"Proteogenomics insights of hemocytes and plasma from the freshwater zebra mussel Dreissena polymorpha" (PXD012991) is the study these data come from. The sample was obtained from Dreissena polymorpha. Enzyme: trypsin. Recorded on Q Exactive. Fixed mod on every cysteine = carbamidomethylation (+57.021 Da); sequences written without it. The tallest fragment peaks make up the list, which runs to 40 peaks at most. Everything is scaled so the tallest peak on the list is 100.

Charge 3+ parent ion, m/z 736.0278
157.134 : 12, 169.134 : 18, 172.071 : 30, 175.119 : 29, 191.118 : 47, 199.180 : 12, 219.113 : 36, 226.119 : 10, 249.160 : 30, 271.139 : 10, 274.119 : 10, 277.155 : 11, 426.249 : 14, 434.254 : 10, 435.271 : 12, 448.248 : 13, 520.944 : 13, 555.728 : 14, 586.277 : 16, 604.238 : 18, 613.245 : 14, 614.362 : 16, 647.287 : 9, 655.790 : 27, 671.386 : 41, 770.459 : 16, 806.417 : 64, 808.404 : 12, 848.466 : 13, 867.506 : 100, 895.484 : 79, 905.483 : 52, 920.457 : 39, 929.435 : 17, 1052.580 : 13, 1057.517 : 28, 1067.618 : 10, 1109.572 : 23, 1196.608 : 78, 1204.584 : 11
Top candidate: AFIQDALDQFHNPNFTTAR
Reliability: 0.90
Modifications: none
Chemical formula: C99H144N28O30
Share of listed intensity explained: 28%
Bonds covered: 7 of 18
Protein match: Huntingtin interacting protein 1 (DPMN_011321, A0A9D4N3U3)
Species: Dreissena polymorpha
Precursor neutral mass: 2205.062 Da
Annotation: [(806.42, "y7"), (191.12, "a2"), (920.46, "y8"), (219.11, "b2"), (175.12, "y1"), (1057.52, "y9"), (929.44, "y16-NH3++"), (448.25, "y4"), (1204.58, "y10")]
Likely interfering peptide: IYSGFGGQIDFIR [z=2] - b2 277.16, y3 435.27, y7 848.47, y8 905.48, y10 1109.57, y11 1196.61